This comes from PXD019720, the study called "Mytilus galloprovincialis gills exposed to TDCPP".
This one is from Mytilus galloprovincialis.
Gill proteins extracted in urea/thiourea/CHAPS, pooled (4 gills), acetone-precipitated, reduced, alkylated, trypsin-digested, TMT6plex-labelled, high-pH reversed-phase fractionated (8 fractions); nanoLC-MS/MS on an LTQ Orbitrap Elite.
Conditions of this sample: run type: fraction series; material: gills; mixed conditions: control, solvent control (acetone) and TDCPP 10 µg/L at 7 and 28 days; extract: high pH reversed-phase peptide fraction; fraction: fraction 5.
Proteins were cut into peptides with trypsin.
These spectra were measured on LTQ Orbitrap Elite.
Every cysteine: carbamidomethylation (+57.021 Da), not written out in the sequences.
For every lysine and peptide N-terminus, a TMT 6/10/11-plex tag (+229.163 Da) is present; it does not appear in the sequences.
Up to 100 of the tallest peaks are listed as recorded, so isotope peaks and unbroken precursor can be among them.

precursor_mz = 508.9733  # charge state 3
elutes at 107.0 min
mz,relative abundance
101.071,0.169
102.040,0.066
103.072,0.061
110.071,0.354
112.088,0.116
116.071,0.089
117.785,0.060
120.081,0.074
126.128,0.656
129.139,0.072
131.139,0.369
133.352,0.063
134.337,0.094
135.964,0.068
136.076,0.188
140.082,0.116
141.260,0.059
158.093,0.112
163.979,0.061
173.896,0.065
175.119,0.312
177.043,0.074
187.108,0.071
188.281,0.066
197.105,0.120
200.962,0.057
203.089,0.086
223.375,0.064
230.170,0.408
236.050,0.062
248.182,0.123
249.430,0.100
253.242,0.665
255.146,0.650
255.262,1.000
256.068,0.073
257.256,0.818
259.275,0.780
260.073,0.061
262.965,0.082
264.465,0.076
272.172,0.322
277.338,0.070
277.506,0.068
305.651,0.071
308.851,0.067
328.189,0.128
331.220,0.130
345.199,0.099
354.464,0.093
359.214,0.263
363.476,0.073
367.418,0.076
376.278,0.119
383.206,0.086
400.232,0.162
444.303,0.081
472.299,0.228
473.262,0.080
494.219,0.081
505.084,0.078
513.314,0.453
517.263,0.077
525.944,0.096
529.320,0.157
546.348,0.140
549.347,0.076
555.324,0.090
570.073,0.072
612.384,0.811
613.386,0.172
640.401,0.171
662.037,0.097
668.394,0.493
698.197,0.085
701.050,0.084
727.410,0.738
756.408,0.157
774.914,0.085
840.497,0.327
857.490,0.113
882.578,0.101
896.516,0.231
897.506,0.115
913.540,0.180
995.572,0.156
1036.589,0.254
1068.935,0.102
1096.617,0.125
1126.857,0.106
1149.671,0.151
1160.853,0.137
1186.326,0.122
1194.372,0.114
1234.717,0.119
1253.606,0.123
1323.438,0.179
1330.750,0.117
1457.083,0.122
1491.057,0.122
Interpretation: EIGRIDVLQPR
Reliability: 99%
Next best: -
Modifications: only the fixed ones
Chemical formula: C64[13C]4H118N19[15N]O19
Calculated mass: 1523.8987 Da
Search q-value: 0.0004
From protein: Short-chain collagen C4-like (MGAL_10B013661, A0A8B6FC70)
Position in protein: 32-42
Taxon: Mytilus galloprovincialis
Neutral mass: 1523.898 Da
Residues the ladder does not order: none
Annotation: imm Q 101.071 | imm R-NH3 112.088 | tag reporter 126.128 | tag reporter 129.139 | tag reporter 131.139 | y1-NH3 158.093 | y1 175.119 | intact tag 230.170 | y2-NH3 255.146 | y2 272.172 | internal IDV 328.189 | a1 331.220 | b1 359.214 | y3-NH3 383.206 | y3 400.232 | a2 444.303 | b2 472.299 | y4 513.314 | b3 529.320 | y5 612.384 | y5 M+1 613.386 | b4-NH3 668.394 | y6 727.410 | y7 840.497 | b6 913.540 | b7-NH3 995.572 | y9-NH3 1036.589 | y10-NH3 1149.671